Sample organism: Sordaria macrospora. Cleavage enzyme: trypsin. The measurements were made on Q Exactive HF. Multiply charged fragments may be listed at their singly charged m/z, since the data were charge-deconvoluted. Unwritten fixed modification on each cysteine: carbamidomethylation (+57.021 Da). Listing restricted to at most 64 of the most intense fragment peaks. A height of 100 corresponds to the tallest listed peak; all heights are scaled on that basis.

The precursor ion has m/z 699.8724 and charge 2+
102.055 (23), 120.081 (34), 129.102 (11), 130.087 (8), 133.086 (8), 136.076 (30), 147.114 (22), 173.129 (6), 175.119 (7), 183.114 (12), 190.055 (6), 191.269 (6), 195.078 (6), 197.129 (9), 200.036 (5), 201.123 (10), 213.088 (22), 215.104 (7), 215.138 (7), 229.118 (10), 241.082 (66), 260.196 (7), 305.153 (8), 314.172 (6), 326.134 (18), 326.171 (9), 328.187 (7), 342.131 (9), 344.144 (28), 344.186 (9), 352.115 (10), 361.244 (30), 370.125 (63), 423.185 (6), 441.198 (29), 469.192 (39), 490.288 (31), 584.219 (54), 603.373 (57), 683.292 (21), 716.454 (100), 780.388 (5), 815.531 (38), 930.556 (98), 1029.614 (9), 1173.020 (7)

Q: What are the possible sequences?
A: [Gln->pyro-Glu]-QEEVDVILETLK 99%

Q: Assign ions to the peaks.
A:
- 102.055: imm(E)
- 129.102: y1-H2O+
- 130.087: y1-NH3+
- 147.114: y1+
- 197.129: internal TL-H2O
- 201.123: internal EV-CO
- 213.088: a2+
- 215.104: internal VD
- 215.138: internal TL
- 229.118: internal EV
- 241.082: b2+
- 260.196: y2+
- 314.172: internal VDV
- 326.134: internal EVD-H2O
- 328.187: internal DVI
- 342.131: a3+
- 344.144: internal EVD
- 352.115: b3-H2O+
- 361.244: y3+
- 370.125: b3+
- 441.198: a4+
- 469.192: b4+
- 490.288: y4+
- 584.219: b5+
- 603.373: y5+
- 683.292: b6+
- 716.454: y6+
- 815.531: y7+
- 930.556: y8+
- 1029.614: y9+

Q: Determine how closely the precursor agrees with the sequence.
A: The theoretical value, m/z 699.8718, yields a relative error of +0.9 ppm.

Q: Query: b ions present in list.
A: b2, b3, b4, b5 and b6.